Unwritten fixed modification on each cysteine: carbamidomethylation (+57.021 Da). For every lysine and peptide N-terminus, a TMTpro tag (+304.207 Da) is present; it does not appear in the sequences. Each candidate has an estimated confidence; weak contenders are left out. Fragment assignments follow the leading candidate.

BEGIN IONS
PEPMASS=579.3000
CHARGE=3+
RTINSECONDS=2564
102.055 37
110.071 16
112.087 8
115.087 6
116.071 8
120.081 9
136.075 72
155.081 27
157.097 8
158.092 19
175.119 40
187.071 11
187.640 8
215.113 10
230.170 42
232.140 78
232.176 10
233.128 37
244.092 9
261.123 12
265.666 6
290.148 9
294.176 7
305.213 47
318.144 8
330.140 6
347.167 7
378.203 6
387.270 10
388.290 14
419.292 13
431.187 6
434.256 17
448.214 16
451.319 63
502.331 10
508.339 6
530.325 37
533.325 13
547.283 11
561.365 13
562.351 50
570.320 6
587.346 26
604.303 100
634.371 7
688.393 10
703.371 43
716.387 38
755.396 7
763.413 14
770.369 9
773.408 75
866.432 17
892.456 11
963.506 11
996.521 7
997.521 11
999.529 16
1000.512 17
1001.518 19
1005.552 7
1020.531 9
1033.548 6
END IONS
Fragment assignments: 102.055 is imm. E, 112.087 is imm. R-NH3, 136.075 is imm. Y, 155.081 is GP internal, 157.097 is VG internal, 158.092 is y1-NH3+, 175.119 is y1+, 187.071 is GE internal, 215.113 is y2-NH3+, 232.140 is y2+, 233.128 is PY-CO internal, 244.092 is GEG internal, 261.123 is PY internal, 305.213 is whole tag, 318.144 is GPY internal, 330.140 is y3-NH3+, 347.167 is y3+, 431.187 is y4-NH3+, 448.214 is y4+, 502.331 is a2+, 530.325 is b2+, 547.283 is y5+, 570.320 is b3-NH3+, 587.346 is b3+, 604.303 is y6+, 688.393 is a4+, 703.371 is y7+, 716.387 is b4+, 755.396 is b5-H2O+, 773.408 is b5+, 866.432 is y8+
Candidate: PQGEGPYVGVTDGR [99%]
Elemental formula: C69[13C]7H119N19[15N]2O25; Calculated monoisotopic mass: 1734.8862 Da; Share of listed intensity explained: 64%; Order not fixed by the main ion series: P1-Q2

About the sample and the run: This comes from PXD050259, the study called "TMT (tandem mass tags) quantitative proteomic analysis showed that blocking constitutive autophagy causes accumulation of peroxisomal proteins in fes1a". Species: Arabidopsis thaliana. Conditions of this sample: material: seedlings; medium: MS solid medium. Protease: trypsin. Precursors were fragmented using HCD; instrument: Q Exactive HF.